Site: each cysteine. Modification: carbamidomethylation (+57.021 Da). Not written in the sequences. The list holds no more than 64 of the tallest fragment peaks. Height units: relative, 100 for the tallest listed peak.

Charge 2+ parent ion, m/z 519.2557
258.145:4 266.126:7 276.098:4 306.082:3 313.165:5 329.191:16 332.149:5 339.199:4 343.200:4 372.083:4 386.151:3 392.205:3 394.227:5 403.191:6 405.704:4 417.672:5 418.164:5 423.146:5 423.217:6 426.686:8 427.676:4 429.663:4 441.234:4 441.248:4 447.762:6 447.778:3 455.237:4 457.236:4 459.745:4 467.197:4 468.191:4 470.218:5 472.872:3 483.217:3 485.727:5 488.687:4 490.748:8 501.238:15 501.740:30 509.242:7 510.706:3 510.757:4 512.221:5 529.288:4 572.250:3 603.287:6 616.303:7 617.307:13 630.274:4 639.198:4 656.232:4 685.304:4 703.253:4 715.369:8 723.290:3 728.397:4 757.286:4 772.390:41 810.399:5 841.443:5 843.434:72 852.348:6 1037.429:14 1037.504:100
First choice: GHAGVSAEGPR [firm, 99%]
Modified residues: none
Formula: C42H68N16O15
From protein: Zn-dependent protease TldD (CCNA_03522, A0A0H3CDI5)
Taxon: Caulobacter vibrioides
Fragment assignments: {"precursor": 1037.504, "y9": 843.434, "y8": 772.390, "y3": 329.191, "y10²⁺": 490.748, "y7": 715.369, "b6": 509.242, "y6": 616.303, "b3": 266.126, "VSA internal": 258.145}

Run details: Species of origin: Caulobacter vibrioides NA1000. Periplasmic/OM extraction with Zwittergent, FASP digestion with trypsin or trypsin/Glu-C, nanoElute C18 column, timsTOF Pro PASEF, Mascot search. Recorded for this sample: strain: NA1000; medium: PYE. Proteolysis: trypsin. Analysis was carried out on timsTOF Pro.